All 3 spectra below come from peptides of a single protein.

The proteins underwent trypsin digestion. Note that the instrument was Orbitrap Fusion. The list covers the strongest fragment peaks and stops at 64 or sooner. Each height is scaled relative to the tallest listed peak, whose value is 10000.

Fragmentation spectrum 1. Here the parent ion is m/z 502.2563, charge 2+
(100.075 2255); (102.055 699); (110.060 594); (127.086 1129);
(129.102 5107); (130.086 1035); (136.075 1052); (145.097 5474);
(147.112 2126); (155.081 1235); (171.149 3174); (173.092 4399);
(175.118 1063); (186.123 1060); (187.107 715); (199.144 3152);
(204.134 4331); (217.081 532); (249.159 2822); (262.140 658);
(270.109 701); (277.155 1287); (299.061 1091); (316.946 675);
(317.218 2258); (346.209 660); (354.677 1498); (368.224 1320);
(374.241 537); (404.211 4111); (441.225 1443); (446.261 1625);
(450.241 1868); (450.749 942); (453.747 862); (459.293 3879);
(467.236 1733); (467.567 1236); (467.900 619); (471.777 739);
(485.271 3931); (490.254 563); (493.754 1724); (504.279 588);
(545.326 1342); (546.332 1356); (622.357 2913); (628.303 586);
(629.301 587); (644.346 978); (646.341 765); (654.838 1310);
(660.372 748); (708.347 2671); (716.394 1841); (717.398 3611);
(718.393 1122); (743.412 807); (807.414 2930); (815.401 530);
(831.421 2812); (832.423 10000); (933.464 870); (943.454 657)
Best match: ATDGNVELGK [secure]
Identified fragments: {"145.097": "a2", "129.102": "y1-H2O", "173.092": "b2", "204.134": "y2", "831.421": "y8", "317.218": "y3", "147.112": "y1", "716.394": "y7", "446.261": "y4", "545.326": "y5", "155.081": "b2-H2O", "186.123": "y2-H2O", "130.086": "y1-NH3", "187.107": "y2-NH3", "270.109": "b3-H2O", "102.055": "imm(E)"}

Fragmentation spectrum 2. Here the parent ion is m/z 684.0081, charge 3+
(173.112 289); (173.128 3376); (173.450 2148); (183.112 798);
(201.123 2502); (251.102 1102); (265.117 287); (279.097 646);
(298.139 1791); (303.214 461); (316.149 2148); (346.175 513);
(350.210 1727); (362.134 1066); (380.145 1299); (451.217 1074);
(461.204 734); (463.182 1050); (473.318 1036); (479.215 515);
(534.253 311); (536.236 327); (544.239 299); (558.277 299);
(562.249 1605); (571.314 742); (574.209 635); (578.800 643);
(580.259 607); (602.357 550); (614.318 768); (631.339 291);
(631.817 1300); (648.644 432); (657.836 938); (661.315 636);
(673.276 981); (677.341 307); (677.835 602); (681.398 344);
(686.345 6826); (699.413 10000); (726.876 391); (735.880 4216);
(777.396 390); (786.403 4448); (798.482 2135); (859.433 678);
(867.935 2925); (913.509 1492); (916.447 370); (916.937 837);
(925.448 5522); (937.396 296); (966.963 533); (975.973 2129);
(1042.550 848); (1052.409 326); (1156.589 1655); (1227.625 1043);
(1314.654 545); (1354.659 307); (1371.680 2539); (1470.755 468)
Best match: VTDYTVGSANEDVPEGIRK [secure]
Identified fragments: {"699.413": "y6", "686.345": "y13 2+", "925.448": "y17 2+", "786.403": "y15 2+", "735.880": "y14 2+", "173.128": "a2", "867.935": "y16 2+", "1371.680": "y13", "201.123": "b2", "316.149": "b3", "798.482": "y7", "975.973": "y18 2+", "298.139": "b3-H2O", "350.210": "y6 2+", "1156.589": "y10", "562.249": "b5-H2O", "913.509": "y8", "380.145": "internal TDY", "251.102": "internal DY-CO", "451.217": "a4", "362.134": "internal TDY-H2O", "1227.625": "y11", "473.318": "y4", "657.836": "y12 2+", "1042.550": "y9", "916.937": "y17-NH3 2+", "183.112": "b2-H2O", "614.318": "y11 2+", "461.204": "b4-H2O", "279.097": "internal DY", "578.800": "y10 2+", "661.315": "b6-H2O", "580.259": "b5", "677.835": "y13-NH3 2+", "602.357": "y5", "1314.654": "y12", "966.963": "y18-H2O 2+", "479.215": "b4", "1470.755": "y14", "303.214": "y2", "726.876": "y14-H2O 2+", "777.396": "y15-H2O 2+", "916.447": "y17-H2O 2+", "681.398": "y6-H2O", "1354.659": "y13-NH3", "677.341": "y13-H2O 2+", "265.117": "internal YT"}

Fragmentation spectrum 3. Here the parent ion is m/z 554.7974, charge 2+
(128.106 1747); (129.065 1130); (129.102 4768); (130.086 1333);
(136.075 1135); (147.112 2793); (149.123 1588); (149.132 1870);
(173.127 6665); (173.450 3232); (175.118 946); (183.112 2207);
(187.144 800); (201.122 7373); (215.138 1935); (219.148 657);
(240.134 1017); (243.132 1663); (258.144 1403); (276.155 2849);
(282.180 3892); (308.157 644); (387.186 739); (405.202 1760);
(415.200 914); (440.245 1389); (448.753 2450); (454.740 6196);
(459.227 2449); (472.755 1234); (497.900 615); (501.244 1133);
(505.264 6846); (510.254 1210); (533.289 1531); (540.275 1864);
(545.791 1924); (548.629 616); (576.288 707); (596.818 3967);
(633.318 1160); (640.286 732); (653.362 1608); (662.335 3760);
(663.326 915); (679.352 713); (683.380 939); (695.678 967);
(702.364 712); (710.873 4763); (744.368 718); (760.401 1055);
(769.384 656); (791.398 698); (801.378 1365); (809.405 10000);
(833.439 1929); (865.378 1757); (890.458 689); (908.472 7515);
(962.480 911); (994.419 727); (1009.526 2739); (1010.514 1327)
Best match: VTVFEKEEK [secure]
Identified fragments: {"809.405": "y6", "908.472": "y7", "201.122": "b2", "505.264": "y8 2+", "173.127": "a2", "454.740": "y7 2+", "129.102": "y1-H2O", "282.180": "b3-H2O", "662.335": "y5", "276.155": "y2", "147.112": "y1", "1009.526": "y8", "183.112": "b2-H2O", "833.439": "b7", "545.791": "parent-H2O 2+", "405.202": "y3", "533.289": "y4", "258.144": "y2-H2O", "130.086": "y1-NH3", "962.480": "b8", "387.186": "y3-H2O", "791.398": "y6-H2O", "890.458": "y7-H2O"}

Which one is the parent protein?
dihydrouracil dehydrogenase (NAD(+)) (ygfK, A0A3E2VBH7, Enterocloster citroniae).

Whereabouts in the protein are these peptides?
VTVFEKEEK (562-570), ATDGNVELGK (653-662), VTDYTVGSANEDVPEGIRK (963-981).

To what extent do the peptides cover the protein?
Coverage: 38 of 994 residues, 4%.